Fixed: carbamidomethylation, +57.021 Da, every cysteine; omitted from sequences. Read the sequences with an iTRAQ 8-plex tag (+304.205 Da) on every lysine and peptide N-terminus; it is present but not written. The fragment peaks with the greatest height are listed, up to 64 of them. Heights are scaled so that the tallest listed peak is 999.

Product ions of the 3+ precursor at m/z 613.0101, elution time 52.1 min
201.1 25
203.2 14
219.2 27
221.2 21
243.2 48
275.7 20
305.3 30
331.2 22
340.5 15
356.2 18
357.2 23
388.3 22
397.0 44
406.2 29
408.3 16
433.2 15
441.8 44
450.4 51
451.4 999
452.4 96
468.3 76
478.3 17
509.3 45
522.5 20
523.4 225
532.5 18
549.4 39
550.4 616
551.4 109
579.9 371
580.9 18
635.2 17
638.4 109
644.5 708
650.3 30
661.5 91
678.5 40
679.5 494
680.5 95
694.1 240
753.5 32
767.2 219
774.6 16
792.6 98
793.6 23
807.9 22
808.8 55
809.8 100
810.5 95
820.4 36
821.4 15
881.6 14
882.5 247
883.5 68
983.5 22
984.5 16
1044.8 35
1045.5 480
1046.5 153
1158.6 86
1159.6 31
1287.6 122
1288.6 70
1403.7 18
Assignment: YGIDEYLEVK (confidence 0.99)
Monoisotopic mass: 1836.0130 Da
Precursor mass error: -2.5 ppm
Explained intensity: 81%
Protein match: Succinate-semialdehyde dehydrogenase, mitochondrial (Aldh5a1, P51650)
Position in protein: 507-516
Order not shown by the fragments: G2-I3
Explained peaks:
y4^2 397.0
b5^2 441.8
y1 451.4
y1 13C 452.4
b1 468.3
b6^2 523.4
y2 550.4
y2 13C 551.4
b7^2 579.9
b3 638.4
b8^2 644.5
y3-H2O 661.5
y3 679.5
y3 13C 680.5
b9^2 694.1
b4 753.5
y4 792.6
y4 13C 793.6
b5 882.5
b5 13C 883.5
b6 1045.5
b6 13C 1046.5
b7 1158.6
b7 13C 1159.6
b8 1287.6
b8 13C 1288.6

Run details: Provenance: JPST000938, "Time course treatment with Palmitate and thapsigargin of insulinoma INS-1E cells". The sample material stems from Rattus rattus. The sample: material: INS-1E insulinoma cells; strain: INS-1E. The digest was prepared with trypsin. Setup: LTQ Orbitrap Velos, CID. Low-resolution MS/MS; allow 0.5 m/z on fragment masses.